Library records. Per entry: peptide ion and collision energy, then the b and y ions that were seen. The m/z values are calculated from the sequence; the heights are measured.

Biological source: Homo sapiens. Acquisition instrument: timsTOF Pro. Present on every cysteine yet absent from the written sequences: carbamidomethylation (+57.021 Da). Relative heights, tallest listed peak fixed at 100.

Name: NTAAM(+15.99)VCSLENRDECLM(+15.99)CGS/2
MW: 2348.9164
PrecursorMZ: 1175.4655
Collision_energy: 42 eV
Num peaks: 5
470.137 100 y4
604.276 81 b6
764.307 27 b7
964.423 68 b9
1093.465 68 b10

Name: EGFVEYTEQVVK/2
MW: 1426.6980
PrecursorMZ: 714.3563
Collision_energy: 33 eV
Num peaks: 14
246.181 42 y2
334.140 40 b3
345.250 56 y3
433.208 29 b4
562.251 32 b5
602.351 51 y5
703.398 100 y6
725.314 4 b6
866.462 58 y7
955.404 31 b8
995.504 51 y8
1083.463 57 b9
1094.573 40 y9
1182.531 45 b10

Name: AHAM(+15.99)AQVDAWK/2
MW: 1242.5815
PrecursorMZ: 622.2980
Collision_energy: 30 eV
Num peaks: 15
209.103 36 b2
280.140 62 b3
333.192 100 y2
404.229 36 y3
427.176 84 b4
498.213 34 b5
519.256 64 y4
626.271 65 b6
725.340 48 b7
746.383 29 y6
817.420 46 y7
840.367 52 b8
911.404 46 b9
964.456 28 y8
1035.493 56 y9